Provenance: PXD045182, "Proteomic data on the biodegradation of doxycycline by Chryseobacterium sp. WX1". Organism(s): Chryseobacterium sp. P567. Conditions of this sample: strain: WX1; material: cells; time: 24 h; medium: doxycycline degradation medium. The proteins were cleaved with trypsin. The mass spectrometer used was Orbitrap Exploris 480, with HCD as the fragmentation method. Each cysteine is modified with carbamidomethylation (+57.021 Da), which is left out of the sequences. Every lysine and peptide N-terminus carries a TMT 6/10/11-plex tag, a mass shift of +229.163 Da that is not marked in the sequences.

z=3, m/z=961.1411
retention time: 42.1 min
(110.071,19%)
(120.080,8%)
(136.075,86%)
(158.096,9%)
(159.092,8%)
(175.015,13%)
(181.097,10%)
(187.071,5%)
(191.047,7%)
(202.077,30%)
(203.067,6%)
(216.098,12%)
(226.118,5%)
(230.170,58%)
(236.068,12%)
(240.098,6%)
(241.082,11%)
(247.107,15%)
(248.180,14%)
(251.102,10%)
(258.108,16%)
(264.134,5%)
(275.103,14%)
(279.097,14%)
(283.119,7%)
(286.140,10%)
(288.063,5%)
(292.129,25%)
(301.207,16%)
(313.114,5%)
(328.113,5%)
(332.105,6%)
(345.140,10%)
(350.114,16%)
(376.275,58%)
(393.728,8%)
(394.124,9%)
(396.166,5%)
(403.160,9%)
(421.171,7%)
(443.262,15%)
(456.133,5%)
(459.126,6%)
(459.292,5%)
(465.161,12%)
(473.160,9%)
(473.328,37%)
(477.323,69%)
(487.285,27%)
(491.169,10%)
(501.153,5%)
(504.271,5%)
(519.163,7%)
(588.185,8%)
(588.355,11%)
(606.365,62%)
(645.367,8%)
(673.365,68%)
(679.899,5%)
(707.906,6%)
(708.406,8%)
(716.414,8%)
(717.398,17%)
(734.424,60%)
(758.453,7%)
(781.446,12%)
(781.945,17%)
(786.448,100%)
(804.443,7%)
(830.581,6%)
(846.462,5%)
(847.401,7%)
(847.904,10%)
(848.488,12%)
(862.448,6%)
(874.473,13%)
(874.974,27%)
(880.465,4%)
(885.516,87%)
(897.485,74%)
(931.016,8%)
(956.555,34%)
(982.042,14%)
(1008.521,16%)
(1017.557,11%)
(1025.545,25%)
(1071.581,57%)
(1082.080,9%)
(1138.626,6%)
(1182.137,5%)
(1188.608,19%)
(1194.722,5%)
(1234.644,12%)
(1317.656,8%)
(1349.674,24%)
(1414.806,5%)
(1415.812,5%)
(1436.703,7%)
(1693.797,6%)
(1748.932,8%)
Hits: {"AWWIVADYDSQEYQYQETK": 0.99}
Modifications: only the fixed ones | Theoretical neutral mass: 2880.4012 Da | Precursor error: +0.1 ppm | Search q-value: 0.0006 | Precursor neutral mass: 2880.401 Da | Residues whose order the peaks leave open: none
Ion assignments: y1 376.275, y2 477.323, y3 606.365, y4 734.424, y5 897.485, y6 1025.545, y7 1188.608, y8 1317.656, b1 301.207, b2 487.285, b3 673.365, b4 786.448, b5 885.516, b6 956.555, b7 1071.581, b8 1234.644, b9 1349.674, b10 1436.703, b12 1693.797, y3-18 588.355, y4-18 716.414, y4-17 717.398, y5-17 880.465, y6-17 1008.521, y6-18(2+) 504.271, a2 459.292, a3 645.367, a4 758.453, int. AD 187.071, int. DS 203.067, int. SQ 216.098, int. QE-18 240.098, int. DY-28 251.102, int. QE 258.108, int. YQ-28 264.134, int. DY 279.097, int. VAD 286.140, int. YQ 292.129, int. SQE 345.140, int. DYD 394.124, int. QEY-18 403.160, int. QEY 421.171, int. ADYD 465.161, immonium Y 136.075, immonium W 159.092, whole tag 230.170